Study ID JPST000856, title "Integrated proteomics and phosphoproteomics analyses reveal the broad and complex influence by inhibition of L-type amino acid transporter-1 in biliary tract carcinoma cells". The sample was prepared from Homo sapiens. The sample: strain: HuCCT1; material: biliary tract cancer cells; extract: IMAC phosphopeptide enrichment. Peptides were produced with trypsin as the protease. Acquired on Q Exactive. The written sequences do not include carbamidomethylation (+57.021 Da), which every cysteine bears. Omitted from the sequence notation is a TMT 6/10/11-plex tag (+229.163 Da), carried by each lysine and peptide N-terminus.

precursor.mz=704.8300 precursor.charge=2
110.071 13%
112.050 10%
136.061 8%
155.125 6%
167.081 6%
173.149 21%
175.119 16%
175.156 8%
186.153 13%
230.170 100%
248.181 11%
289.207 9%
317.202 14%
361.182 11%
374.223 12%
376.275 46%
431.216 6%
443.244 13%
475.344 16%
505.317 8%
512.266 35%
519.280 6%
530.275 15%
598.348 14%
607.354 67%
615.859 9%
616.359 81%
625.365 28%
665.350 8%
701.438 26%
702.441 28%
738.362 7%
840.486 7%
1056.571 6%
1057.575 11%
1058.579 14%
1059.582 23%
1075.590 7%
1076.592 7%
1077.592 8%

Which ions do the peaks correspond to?
tag ion 230.170; a1 289.207; b1 317.202; b2 374.223; y1 376.275; b3-H3PO4 443.244; y2 475.344; y4 701.438

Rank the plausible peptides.
1. SGS[Phospho]S[Phospho]PEVK (0.99)

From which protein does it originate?
Serine/arginine repetitive matrix protein 2 (SRRM2, Q9UQ35), residues 1598 to 1605.

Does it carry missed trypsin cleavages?
No missed cleavages.

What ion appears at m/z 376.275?
It is y1 at m/z 376.275: the last residue (K), charge 1+.

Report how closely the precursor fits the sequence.
The error is +0.1 ppm, given a calculated m/z of 704.8300.